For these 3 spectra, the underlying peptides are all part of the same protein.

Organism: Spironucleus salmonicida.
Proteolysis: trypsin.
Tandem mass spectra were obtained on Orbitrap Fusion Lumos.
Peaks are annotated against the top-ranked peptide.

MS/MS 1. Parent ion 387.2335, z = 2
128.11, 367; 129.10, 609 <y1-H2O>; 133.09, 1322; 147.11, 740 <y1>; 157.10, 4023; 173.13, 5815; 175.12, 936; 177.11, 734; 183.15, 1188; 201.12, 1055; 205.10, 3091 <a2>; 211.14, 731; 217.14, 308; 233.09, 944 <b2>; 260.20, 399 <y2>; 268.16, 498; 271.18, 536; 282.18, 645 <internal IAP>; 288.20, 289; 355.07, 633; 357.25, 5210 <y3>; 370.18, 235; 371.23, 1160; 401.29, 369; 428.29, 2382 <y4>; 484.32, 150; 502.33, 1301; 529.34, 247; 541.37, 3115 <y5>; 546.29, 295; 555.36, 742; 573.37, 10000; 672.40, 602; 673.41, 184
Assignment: TMIAPIK [99%]

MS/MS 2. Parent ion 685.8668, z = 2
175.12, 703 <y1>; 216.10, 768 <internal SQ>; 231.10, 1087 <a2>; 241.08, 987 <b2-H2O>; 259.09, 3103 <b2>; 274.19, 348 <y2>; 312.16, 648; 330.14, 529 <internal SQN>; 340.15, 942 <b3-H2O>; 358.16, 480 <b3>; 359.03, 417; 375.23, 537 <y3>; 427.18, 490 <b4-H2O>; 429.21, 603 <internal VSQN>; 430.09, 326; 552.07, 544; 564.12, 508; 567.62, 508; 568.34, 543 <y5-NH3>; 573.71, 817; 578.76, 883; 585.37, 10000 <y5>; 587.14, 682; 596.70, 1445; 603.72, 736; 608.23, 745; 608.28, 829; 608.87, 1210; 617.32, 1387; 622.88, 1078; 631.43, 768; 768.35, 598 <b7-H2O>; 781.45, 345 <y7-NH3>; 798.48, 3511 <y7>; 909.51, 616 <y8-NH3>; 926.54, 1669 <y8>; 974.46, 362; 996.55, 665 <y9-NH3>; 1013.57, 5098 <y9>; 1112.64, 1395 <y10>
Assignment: EEVSQNVPLTVR [99%]

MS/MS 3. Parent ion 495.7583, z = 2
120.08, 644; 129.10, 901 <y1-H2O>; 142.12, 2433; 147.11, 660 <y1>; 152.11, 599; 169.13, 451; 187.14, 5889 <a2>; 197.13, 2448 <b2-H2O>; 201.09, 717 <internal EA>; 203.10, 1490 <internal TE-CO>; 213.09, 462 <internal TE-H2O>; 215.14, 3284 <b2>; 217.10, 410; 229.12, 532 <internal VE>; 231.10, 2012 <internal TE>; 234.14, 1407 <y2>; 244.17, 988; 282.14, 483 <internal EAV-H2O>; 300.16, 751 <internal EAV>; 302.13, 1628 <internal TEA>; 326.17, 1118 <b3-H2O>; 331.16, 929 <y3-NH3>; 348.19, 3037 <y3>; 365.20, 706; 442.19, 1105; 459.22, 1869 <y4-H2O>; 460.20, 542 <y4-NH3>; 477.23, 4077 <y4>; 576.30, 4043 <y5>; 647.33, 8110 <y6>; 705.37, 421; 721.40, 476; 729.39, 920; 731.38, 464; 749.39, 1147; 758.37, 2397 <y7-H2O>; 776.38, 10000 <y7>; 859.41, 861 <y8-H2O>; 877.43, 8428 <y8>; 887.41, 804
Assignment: ITEAVENSK [99%]

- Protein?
  Dynein heavy chain (SS50377_12114, V6LU11).